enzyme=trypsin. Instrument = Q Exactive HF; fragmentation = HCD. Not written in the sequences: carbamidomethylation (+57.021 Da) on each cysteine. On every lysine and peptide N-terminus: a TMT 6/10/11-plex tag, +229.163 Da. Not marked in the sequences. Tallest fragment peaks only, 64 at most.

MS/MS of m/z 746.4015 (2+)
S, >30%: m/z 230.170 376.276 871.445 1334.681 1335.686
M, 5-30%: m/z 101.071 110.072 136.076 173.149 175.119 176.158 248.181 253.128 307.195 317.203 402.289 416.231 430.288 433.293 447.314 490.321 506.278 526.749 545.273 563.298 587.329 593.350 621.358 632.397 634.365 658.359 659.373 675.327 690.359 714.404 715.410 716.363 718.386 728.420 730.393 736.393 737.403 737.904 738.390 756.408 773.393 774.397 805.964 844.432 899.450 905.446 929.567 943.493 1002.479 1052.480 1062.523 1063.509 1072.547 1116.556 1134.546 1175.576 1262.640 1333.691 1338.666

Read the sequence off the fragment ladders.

Precursor: m/z 746.4015; charge: 2+; neutral mass: 1490.788 Da.

Beginning at water plus a proton (19.018), read the y ions from the C-terminus:
y1 376.276: +357.258 = K(+229.16)
y2 490.321: +114.045 = N
y3 621.358: +131.037 = M
y4 736.393: +115.035 = D
y5 899.450: +163.057 = Y
y6 1062.523: +163.073 = Y
Difference between MH+ and the last y ion: 429.27 = possibly L/I + S, or T + V, after taking off the terminal +229.16

The b-ion series, read from the N-terminus, with a start of 1.007 (one proton):
b1 317.203: +316.196 = S with the terminal +229.16
b2 430.288: +113.085 = L/I
b3 593.350: +163.062 = Y
b4 756.408: +163.058 = Y
b5 871.445: +115.037 = D
b6 1002.479: +131.034 = M
What remains between the final b ion and the whole peptide (MH+, less water)? 471.31 = possibly K(+229.16) + N

For the matched peptide, SLYYDMNK, the calculated mass is 1490.784 Da. Note that the steps do not separate L from I.

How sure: 99%
Interpreted peaks: immonium Y at 136.076 | tag ion at 230.170 | b1 at 317.203 | y1 at 376.276 | a2 at 402.289 | b2 at 430.288 | y2 at 490.321 | b3 at 593.350 | y3 at 621.358 | y4-H2O at 718.386 | a4 at 728.420 | y4 at 736.393 | parent-H2O++ at 737.403 | parent-H2O++ isotope at 737.904 | b4-H2O at 738.390 | b4 at 756.408 | b5 at 871.445 | y5 at 899.450 | b6 at 1002.479 | y6 at 1062.523 | y7 at 1175.576